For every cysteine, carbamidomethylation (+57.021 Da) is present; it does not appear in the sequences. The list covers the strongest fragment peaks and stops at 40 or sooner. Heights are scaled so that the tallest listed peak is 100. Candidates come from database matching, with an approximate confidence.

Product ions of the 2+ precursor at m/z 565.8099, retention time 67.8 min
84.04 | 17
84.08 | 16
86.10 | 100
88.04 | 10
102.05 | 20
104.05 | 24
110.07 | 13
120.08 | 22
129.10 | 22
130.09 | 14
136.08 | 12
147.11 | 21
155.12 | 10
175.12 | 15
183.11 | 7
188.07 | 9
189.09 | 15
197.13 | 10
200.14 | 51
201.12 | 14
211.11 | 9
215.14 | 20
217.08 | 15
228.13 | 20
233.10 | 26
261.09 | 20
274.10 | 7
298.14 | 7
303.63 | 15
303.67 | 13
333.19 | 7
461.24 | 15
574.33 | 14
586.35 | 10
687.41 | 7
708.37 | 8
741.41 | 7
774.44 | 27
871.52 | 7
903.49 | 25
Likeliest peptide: NLESLLATNR
Match probability: 0.99
Modifications: none
Molecular formula: C47H83N15O17
Theoretical neutral mass: 1129.6091 Da
Cleavages seen: 7 of 9
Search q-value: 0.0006
Protein: Centrosomal protein of 135 kDa (CEP135, Q66GS9)
Position in protein: 1032-1041
Precursor neutral mass: 1129.605 Da
Order not fixed by the main ion series: N1-L2, T8-N9
Peak assignments:
y1	175.12
y4	461.24
y5	574.33
y6	687.41
y7	774.44
y8	903.49
b2	228.13
b7	741.41
b2-NH3	211.11
a2	200.14
internal-SL-H2O	183.11
internal-ES-CO	189.09
internal-SL	201.12
internal-ES	217.08
immonium E-H2O	84.04
immonium L/I	86.10
immonium E	102.05

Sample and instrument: Species listed for the study: Caenorhabditis elegans and Homo sapiens. Digestion: trypsin. MS instrument: Q Exactive HF | fragmentation: HCD.